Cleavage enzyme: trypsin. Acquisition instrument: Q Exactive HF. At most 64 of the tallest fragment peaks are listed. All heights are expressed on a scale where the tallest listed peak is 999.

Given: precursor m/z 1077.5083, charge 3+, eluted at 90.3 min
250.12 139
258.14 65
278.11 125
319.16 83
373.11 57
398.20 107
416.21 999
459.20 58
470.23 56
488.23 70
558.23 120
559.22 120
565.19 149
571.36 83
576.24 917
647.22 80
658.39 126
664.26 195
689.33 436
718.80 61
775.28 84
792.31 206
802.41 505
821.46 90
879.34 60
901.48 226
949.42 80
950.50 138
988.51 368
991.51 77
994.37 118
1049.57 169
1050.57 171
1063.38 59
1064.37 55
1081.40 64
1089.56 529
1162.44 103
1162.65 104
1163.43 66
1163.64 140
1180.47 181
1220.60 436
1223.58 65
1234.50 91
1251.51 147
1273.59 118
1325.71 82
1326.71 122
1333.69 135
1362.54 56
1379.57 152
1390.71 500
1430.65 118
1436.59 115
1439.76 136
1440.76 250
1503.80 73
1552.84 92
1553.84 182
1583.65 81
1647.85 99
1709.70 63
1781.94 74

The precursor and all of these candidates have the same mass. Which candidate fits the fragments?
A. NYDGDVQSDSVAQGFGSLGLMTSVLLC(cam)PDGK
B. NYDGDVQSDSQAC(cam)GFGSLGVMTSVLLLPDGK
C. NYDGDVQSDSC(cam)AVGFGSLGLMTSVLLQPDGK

Answer: A (NYDGDVQSDSVAQGFGSLGLMTSVLLC(cam)PDGK). Count of matched b and y ions: 24 for A, 10 for B and 10 for C.

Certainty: high
Assignments:
250.12	a_2
258.14	int. SVA
278.11	b_2
319.16	y_3
398.20	y_4-H2O
416.21	y_4
558.23	y_5-H2O
559.22	y_5-NH3
565.19	b_5
576.24	y_5
664.26	b_6
689.33	y_6
775.28	b_7-NH3
792.31	b_7
802.41	y_7
901.48	y_8
988.51	y_9
994.37	b_9
1081.40	b_10
1089.56	y_10
1180.47	b_11
1220.60	y_11
1251.51	b_12
1333.69	y_12
1362.54	b_13-NH3
1379.57	b_13
1390.71	y_13
1436.59	b_14
1503.80	y_14
1583.65	b_15
1647.85	y_16
1709.70	b_17-H2O